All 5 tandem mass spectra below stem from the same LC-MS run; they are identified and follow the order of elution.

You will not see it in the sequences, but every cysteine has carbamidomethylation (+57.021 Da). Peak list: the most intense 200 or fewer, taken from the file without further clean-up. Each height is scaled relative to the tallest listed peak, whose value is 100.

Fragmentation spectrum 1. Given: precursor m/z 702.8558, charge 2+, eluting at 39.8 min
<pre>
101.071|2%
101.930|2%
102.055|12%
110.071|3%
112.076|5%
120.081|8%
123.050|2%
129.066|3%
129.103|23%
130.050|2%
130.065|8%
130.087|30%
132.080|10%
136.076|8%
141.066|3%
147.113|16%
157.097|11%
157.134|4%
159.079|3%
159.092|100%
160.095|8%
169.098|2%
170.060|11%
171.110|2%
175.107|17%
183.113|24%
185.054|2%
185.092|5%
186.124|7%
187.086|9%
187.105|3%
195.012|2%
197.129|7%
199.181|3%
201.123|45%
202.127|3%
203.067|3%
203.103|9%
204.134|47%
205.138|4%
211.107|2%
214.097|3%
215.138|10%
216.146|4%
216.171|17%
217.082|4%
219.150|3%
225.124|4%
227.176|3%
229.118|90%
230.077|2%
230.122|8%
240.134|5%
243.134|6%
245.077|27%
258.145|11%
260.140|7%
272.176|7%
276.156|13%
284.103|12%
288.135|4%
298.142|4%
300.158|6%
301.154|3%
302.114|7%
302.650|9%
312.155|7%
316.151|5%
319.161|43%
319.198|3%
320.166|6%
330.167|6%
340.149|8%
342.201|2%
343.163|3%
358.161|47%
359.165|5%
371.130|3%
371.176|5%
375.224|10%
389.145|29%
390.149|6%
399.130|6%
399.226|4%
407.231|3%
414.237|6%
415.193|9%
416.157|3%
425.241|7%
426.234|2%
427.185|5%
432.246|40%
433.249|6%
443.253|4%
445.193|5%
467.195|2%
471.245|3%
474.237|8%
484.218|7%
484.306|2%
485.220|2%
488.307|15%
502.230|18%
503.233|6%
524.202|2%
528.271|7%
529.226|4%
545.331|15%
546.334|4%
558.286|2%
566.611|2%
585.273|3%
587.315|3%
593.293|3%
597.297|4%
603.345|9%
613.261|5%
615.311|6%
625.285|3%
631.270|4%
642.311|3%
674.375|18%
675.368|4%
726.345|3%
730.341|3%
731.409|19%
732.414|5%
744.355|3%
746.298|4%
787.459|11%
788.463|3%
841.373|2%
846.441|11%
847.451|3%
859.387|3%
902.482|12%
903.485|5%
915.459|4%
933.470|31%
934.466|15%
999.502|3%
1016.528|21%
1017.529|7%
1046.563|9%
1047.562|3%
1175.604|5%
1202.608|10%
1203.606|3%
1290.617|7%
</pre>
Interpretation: LDELSDWIIDGK at M+1, probability 99%
Peak identities:
159.09 Imm-W
229.12 b2
358.16 b3
204.13 y2
201.12 a2
319.16 y3
432.25 y4
933.47 y8
130.09 y1-NH3
389.15 int(SDW)
245.08 int(DE)
129.10 y1-H2O
731.41 y6
502.23 int(LSDW)
147.11 y1
934.47 y8 M+1
545.33 y5
102.06 Imm-E
846.44 y7
215.14 int(EL-CO)
230.12 b2 M+1
340.15 b3-H2O
160.10 Imm-W M+1
302.11 int(DW)
186.12 y2-H2O
1290.62 y11
330.17 a3
320.17 y3 M+1
390.15 int(SDW) M+1
243.13 int(EL)
433.25 y4 M+1
414.24 y4-H2O
503.23 int(LSDW) M+1
732.41 y6 M+1
359.17 b3 M+1
1175.60 y10
445.19 int(DELS)
316.15 int(LSD)
298.14 int(LSD-H2O)
399.23 int(IIDG)
546.33 y5 M+1
217.08 int(DE-CO)
225.12 int(EL-H2O)
443.25 a4
205.14 y2 M+1
915.46 y8-H2O
847.45 y7 M+1
199.18 int(II-CO)
471.25 b4
203.07 int(SD)
301.15 y3-H2O
227.18 int(II)
202.13 a2 M+1
859.39 b7
841.37 b7-H2O
211.11 b2-H2O
342.20 int(IID)
185.05 int(SD-H2O)

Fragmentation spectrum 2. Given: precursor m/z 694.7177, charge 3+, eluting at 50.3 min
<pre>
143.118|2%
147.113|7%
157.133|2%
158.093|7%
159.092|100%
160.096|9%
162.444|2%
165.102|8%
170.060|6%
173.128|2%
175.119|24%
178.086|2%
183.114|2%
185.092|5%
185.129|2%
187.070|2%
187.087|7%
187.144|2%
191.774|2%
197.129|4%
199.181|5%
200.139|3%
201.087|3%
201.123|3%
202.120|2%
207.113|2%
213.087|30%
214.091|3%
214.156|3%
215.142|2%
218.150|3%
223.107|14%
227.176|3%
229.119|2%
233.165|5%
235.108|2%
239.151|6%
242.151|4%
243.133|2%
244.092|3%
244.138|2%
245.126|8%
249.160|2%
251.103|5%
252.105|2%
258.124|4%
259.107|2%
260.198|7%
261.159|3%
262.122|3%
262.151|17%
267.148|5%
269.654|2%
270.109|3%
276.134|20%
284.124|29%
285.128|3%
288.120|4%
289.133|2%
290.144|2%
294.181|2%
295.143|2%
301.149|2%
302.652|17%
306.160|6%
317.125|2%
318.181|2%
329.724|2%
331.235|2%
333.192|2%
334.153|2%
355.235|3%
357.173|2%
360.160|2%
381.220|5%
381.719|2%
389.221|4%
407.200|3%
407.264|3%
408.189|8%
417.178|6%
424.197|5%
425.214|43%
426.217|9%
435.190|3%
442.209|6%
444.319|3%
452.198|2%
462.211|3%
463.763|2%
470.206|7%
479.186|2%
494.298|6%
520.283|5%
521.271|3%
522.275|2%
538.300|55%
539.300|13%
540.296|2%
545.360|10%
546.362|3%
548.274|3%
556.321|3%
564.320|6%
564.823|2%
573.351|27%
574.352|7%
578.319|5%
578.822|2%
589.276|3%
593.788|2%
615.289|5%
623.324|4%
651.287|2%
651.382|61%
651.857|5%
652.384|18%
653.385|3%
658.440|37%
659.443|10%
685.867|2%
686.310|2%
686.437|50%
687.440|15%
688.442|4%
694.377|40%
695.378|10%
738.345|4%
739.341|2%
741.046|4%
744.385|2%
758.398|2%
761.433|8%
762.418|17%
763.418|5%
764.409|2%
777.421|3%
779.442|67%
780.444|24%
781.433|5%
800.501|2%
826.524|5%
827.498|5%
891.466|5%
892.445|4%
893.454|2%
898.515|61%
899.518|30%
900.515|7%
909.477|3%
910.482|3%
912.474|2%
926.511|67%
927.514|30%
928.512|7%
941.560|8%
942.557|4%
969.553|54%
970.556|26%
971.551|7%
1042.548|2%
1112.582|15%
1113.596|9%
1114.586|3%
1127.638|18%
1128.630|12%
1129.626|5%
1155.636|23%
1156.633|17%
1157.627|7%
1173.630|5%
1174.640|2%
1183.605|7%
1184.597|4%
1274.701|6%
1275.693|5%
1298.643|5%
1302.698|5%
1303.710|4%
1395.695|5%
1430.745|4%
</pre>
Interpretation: VRLGFIPDAWFQLLYSR at M+1, probability 99%
Peak identities:
159.09 Imm-W
926.51 y7
779.44 y6
651.38 y5
898.52 b8
538.30 y4
969.55 b9
686.44 b6
425.21 y3
658.44 a6
927.51 y7 M+1
213.09 int(PD)
899.52 b8 M+1
284.12 int(PDA)
573.35 b5
970.56 b9 M+1
175.12 y1
780.44 y6 M+1
1155.64 b10
276.13 int(FQ)
652.38 y5 M+1
1127.64 a10
762.42 y6-NH3
262.15 y2
1156.63 b10 M+1
687.44 b6 M+1
1112.58 y8
223.11 int(YS-CO)
539.30 y4 M+1
545.36 a5
659.44 a6 M+1
426.22 y3 M+1
160.10 Imm-W M+1
761.43 y6-H2O
941.56 a9
245.13 y2-NH3
408.19 y3-NH3
928.51 y7 M+2
158.09 y1-NH3
971.55 b9 M+2
1157.63 b10 M+2
900.52 b8 M+2
574.35 b5 M+1
470.21 int(PDAW)
239.15 b2-NH3
306.16 int(WF-CO)
1274.70 a11
763.42 y6-NH3 M+1
251.10 int(YS)
381.22 y6-H2O++
578.32 b10++
1302.70 b11
520.28 y4-H2O
185.09 int(PD-CO)
1395.70 y11
199.18 int(LL-CO)
1298.64 y10
651.86 b11++
233.17 int(FI-CO)
242.15 int(QL)
942.56 a9 M+1
258.12 int(AW)
1303.71 b11 M+1
389.22 int(FQL)
1430.75 b12
688.44 b6 M+2
407.20 y3-H2O
462.21 int(WFQ)
521.27 y4-NH3
227.18 int(LL)
653.39 y5 M+2
214.09 int(PD) M+1
556.32 b5-NH3
909.48 y7-NH3
261.16 int(FI)
355.24 int(QLL)
214.16 int(QL-CO)
910.48 y7-NH3 M+1
546.36 a5 M+1
285.13 int(PDA) M+1
578.82 b10++ M+1
318.18 int(LGF)
187.07 int(DA)
381.72 y6-H2O++ M+1
334.15 int(WF)
244.14 y2-H2O
463.76 y7++
269.65 y4++
522.28 y4-NH3 M+1
252.11 int(YS) M+1

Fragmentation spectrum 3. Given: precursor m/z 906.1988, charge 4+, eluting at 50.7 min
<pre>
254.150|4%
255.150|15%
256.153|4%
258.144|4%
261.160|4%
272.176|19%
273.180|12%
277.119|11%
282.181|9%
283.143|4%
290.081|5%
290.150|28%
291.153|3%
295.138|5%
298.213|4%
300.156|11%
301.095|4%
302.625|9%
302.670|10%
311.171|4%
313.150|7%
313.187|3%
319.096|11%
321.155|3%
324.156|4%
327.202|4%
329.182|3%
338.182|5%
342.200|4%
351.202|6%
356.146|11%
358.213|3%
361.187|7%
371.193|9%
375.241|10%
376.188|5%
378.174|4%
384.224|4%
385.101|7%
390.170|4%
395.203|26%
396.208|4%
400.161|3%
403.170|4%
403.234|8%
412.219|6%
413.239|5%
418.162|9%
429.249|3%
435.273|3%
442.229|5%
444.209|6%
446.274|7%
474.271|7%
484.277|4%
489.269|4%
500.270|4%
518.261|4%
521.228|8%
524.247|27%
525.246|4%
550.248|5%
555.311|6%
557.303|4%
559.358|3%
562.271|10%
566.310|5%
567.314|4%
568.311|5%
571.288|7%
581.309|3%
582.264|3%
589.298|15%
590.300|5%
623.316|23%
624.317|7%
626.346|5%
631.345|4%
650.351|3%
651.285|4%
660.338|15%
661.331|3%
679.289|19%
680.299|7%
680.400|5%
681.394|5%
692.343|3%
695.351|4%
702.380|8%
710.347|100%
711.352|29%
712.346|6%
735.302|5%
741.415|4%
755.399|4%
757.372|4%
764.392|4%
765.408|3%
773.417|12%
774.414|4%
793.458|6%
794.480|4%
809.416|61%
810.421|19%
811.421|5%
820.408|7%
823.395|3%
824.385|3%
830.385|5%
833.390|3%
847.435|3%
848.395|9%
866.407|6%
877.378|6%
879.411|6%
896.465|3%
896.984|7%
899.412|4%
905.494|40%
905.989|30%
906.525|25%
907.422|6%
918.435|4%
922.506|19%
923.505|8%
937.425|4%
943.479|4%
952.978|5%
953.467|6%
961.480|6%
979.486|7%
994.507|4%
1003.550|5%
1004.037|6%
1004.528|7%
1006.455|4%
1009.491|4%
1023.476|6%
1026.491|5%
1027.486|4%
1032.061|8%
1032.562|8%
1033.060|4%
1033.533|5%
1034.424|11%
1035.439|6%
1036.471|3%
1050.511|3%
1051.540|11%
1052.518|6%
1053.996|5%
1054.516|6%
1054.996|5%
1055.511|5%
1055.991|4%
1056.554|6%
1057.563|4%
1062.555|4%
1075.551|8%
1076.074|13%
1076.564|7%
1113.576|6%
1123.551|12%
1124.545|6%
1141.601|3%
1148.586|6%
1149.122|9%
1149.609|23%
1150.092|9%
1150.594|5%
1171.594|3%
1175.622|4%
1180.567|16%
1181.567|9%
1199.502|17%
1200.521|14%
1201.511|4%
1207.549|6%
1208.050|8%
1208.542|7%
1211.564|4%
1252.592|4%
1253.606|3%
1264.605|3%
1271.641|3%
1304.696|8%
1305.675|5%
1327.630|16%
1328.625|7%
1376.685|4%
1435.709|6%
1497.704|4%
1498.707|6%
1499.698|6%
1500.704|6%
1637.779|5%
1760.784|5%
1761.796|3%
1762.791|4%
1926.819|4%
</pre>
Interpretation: FAAIADLAPLASLENLSHLEMSDCELVSVEGYR at M+1, probability 85% or another sequence or form, probability 15%
Peak identities:
710.35 y6
809.42 y7
711.35 y6 M+1
290.15 b3
524.25 y4
395.20 y3
623.32 y5
922.51 y8
810.42 y7 M+1
589.30 b6
773.42 b8
300.16 int(IAD)
1051.54 y9
375.24 a4
371.19 int(AIAD)
282.18 int(LAP)
923.51 y8 M+1
403.23 b4
702.38 b7
571.29 b6-H2O
624.32 y5 M+1
446.27 a5
474.27 b5
444.21 int(SLEN)
811.42 y7 M+2
590.30 b6 M+1
413.24 int(IADL)
338.18 y2
1033.53 y9-H2O
342.20 int(ELV)
774.41 b8 M+1
525.25 y4 M+1
378.17 y3-NH3
327.20 int(AAIA)
396.21 y3 M+1
1211.56 y10
291.15 b3 M+1
321.16 y2-NH3
692.34 y6-H2O

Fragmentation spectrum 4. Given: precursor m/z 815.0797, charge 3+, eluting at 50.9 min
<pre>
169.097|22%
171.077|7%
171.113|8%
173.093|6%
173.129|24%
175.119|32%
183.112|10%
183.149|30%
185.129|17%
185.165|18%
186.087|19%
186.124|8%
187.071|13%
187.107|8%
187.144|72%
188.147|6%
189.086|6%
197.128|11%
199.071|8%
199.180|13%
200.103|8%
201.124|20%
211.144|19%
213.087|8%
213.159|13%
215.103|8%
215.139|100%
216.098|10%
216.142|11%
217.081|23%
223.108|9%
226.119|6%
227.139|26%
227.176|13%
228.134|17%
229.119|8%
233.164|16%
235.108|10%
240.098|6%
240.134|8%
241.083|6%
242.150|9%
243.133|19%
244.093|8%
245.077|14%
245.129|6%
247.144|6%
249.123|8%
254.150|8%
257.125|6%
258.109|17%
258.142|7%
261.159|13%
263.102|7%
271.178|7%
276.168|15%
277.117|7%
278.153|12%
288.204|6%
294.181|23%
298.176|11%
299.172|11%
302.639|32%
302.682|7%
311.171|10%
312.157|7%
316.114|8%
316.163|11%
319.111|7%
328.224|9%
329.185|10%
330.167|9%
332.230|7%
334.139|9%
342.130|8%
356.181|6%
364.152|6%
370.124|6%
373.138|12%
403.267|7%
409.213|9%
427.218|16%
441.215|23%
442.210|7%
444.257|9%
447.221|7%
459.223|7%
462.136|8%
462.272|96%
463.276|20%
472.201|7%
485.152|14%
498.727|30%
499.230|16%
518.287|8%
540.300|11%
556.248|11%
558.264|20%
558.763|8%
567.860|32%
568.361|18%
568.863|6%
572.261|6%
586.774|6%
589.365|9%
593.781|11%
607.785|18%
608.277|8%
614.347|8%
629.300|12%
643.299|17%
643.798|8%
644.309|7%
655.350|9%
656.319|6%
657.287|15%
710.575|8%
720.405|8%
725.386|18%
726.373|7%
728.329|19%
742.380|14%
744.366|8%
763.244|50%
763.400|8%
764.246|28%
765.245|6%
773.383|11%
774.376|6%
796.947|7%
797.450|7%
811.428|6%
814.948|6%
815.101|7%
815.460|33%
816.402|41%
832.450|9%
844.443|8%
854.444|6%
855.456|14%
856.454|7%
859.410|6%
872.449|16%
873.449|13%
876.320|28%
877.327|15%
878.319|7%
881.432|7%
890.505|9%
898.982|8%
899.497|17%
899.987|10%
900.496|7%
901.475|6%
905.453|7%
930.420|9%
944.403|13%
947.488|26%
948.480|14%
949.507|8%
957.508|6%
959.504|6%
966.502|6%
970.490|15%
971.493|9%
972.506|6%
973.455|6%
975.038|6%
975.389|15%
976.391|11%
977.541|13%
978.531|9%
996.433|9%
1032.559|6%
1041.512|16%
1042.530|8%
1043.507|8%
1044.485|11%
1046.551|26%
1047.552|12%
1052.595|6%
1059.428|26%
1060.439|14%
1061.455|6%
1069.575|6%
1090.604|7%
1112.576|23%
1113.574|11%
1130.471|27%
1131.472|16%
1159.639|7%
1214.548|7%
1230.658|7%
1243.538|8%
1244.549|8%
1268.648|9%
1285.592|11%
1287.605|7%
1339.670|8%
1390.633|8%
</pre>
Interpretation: TLIPLSELGQFLADESATDYMK at M+1, probability 90%
Peak identities:
215.14 b2
187.14 a2
1130.47 y10
1059.43 y9
441.22 y3
728.33 y6
1131.47 y10 M+1
657.29 y5
1060.44 y9 M+1
944.40 y8
278.15 y2
216.14 b2 M+1
556.25 y4
197.13 b2-H2O
328.22 b3
1243.54 y11
1244.55 y11 M+1
1390.63 y12
188.15 a2 M+1
1052.60 b10

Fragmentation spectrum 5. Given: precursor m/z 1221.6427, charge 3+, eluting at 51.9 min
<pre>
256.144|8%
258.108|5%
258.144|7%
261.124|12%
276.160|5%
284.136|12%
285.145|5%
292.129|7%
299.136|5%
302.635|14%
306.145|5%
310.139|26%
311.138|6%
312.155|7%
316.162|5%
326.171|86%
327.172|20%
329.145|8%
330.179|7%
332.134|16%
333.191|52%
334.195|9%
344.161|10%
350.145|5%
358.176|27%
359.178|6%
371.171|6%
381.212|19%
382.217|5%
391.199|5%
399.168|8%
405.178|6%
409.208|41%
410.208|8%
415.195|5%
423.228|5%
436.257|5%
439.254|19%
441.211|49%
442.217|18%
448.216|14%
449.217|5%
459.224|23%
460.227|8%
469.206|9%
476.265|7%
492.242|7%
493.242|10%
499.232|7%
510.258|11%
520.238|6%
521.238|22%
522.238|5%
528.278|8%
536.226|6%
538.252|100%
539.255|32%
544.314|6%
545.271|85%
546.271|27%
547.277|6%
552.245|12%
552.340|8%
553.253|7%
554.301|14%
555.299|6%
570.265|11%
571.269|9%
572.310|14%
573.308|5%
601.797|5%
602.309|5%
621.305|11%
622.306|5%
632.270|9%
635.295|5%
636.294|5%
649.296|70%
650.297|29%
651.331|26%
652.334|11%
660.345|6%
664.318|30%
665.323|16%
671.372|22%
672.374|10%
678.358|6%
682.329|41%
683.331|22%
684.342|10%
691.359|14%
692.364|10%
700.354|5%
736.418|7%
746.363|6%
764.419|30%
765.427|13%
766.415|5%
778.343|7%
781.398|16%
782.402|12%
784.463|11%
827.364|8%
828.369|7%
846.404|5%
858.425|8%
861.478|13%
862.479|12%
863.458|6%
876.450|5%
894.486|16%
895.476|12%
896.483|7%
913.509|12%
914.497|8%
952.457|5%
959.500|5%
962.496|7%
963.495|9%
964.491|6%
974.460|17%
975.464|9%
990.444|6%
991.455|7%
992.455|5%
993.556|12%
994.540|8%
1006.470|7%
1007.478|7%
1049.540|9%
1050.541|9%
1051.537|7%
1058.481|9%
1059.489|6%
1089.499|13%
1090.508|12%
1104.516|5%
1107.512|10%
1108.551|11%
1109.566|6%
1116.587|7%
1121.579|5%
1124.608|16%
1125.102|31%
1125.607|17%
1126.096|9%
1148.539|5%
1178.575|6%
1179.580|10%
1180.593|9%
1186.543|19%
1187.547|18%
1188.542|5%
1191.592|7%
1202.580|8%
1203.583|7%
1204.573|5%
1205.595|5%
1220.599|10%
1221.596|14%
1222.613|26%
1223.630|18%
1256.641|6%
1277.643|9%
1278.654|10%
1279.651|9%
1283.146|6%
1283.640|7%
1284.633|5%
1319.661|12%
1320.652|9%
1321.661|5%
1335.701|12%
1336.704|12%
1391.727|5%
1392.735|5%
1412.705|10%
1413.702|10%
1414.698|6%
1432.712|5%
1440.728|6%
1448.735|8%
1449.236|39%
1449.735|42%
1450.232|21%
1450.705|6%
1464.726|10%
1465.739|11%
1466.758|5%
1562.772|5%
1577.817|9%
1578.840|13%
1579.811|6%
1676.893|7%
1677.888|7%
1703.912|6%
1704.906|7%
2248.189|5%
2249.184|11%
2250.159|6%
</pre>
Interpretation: LLPDPVEPPYYQPPYTIVLEINDVLVHPDWK at M+3, probability 95% or LLPDPVEPPYYQ(deam)PPYTIVLEINDVLVHPDWK at M+2, probability 5%
The 1 Da shift has two readings: isotope or deamidation.
Peak identities, assuming the first:
538.25 int(PDPVE)
326.17 int(LPD)
545.27 y4
649.30 int(PPYYQ)
333.19 y2
1449.74 y24++ M+2
682.33 y5
409.21 int(PDPV)
1449.24 y24++ M+1
539.26 int(PDPVE) M+1
1125.10 y19++ M+1
664.32 y5-H2O
764.42 b7
650.30 int(PPYYQ) M+1
546.27 y4 M+1
358.18 int(PPY)
310.14 int(PDP)
459.22 int(PPYT)
521.24 int(PPYY)
671.37 int(PPYTIV)
683.33 y5 M+1
1450.23 y24++ M+3
327.17 int(LPD) M+1
439.25 b4
1125.61 y19++ M+2
665.32 y5-H2O M+1
1124.61 y19++
894.49 y7
781.40 y6
448.22 y3
572.31 int(PPYTI)
765.43 b7 M+1
861.48 b8
552.25 int(PYYQ)
782.40 y6 M+1
862.48 b8 M+1
993.56 y8
1335.70 y11
1336.70 y11 M+1
1465.74 y12 M+1
2249.18 y19 M+1
1413.70 b12 M+1
1412.71 b12
672.37 int(PPYTIV) M+1
1464.73 y12
1577.82 y13
334.20 y2 M+1
1448.74 y24++
399.17 int(PDW)
410.21 int(PDPV) M+1
329.15 int(NDV)
460.23 int(PPYT) M+1
312.16 int(DPV)
736.42 a7
553.25 int(PYYQ) M+1
1676.89 y14
1677.89 y14 M+1
536.23 int(HPDW)
1414.70 b12 M+2
547.28 y4 M+2
359.18 int(PPY) M+1
449.22 y3 M+1
316.16 y2-NH3
573.31 int(PPYTI) M+1
350.15 int(HPD)
1391.73 y23-NH3++
1121.58 b10
1205.60 y10-NH3
522.24 int(PPYY) M+1
1562.77 y26++
391.20 y6++
2248.19 y19

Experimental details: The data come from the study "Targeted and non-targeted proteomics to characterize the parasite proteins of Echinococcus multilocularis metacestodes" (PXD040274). The sample was sourced from Echinococcus multilocularis. The study characterises the proteome of in vitro grown Echinococcus multilocularis metacestodes, comparing vesicle tissue, vesicle fluid and conditioned culture medium, plus vesicle fluid from infected mice, and uses targeted proteomics to follow uptake of HA-tagged antigen B subunits. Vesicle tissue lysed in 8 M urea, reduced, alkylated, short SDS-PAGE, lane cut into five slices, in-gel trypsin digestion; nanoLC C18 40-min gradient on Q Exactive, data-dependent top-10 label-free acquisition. Conditions of this sample: material: metacestode vesicle tissue; method: nanoLC C18, Q Exactive, data-dependent label-free. Protein cleavage by trypsin. Ion dissociation was performed by HCD.